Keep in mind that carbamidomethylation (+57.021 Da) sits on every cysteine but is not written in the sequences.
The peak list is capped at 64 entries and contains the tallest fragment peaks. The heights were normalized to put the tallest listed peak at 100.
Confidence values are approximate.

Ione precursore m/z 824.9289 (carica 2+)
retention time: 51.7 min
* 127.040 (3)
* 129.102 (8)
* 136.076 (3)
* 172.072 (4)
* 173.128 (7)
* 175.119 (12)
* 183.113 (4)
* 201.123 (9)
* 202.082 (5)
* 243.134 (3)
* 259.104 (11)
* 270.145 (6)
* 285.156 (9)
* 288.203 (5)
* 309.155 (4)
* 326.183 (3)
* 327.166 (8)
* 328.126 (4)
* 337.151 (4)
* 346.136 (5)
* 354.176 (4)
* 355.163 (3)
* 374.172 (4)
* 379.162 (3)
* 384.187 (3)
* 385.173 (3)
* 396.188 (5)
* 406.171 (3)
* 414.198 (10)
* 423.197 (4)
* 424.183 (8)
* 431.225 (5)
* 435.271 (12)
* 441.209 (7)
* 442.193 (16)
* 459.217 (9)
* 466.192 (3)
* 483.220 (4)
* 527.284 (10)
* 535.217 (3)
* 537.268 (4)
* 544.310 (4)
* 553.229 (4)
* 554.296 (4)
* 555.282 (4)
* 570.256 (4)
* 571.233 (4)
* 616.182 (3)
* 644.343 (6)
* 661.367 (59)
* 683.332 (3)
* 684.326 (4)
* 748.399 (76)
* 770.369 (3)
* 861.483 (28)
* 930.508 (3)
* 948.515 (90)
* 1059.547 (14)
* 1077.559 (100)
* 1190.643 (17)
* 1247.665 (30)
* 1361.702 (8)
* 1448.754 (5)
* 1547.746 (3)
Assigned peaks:
175.119 → y1
288.203 → y2
435.271 → y3
661.367 → y5
748.399 → y6
861.483 → y7
948.515 → y8
1077.559 → y9
1190.643 → y10
1247.665 → y11
1361.702 → y12
201.123 → b2
459.217 → b5
644.343 → y5-NH3
930.508 → y8-H2O
1059.547 → y9-H2O
183.113 → b2-H2O
270.145 → b3-H2O
384.187 → b4-H2O
385.173 → b4-NH3
441.209 → b5-H2O
442.193 → b5-NH3
554.296 → b6-H2O
555.282 → b6-NH3
683.332 → b7-H2O
684.326 → b7-NH3
770.369 → b8-H2O
173.128 → a2
431.225 → a5
172.072 → int(NG)
202.082 → int(SN)
243.134 → int(LE)
259.104 → int(SNG)
285.156 → int(NGL)
346.136 → int(SSNG)
374.172 → int(PEF)
414.198 → int(NGLE)
Match: LSSNGLESLSPEFLR
ID confidence: almost certain
Close rivals: n/a
Mods: none
Formula: C72H117N19O25
Precursor error: -2.2 ppm
Cleavages seen: 12 of 14
Precursor neutral mass: 1647.843 Da

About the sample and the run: The biological source of the sample is Homo sapiens. These are HCD spectra.